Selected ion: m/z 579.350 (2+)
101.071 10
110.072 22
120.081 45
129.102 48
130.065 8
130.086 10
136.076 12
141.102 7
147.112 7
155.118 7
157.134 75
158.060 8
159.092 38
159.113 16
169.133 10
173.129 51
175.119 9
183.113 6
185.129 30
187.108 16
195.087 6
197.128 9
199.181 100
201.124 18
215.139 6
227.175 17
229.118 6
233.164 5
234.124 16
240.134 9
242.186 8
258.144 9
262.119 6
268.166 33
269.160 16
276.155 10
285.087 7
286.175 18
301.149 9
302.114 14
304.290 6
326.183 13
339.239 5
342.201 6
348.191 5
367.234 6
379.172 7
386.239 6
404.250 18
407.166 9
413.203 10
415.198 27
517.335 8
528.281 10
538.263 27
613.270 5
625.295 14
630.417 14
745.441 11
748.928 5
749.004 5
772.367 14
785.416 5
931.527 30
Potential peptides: {"IIWDLIKEK": 0.99}
PTMs: none
Chemical formula: C56H92N12O14
Share of listed intensity explained: 36%
Backbone bonds with an ion: 7 of 8
Marked peaks: 199.181 = a(2) | 129.102 = y(1)-H2O | 159.092 = immonium W | 931.527 = y(7) | 415.198 = int(IWD) | 404.250 = y(3) | 227.175 = b(2) | 630.417 = y(5) | 745.441 = y(6) | 528.281 = b(4) | 130.086 = y(1)-NH3 | 276.155 = y(2) | 258.144 = y(2)-H2O | 517.335 = y(4) | 147.112 = y(1) | 342.201 = int(DLI) | 386.239 = y(3)-H2O

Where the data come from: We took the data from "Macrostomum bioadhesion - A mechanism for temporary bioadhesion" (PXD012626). The sample was sourced from Macrostomum lignano. Conditions of this sample: strain: DV1. Cleavage enzyme: trypsin. The instrument was Q Exactive, and the fragmentation method was HCD.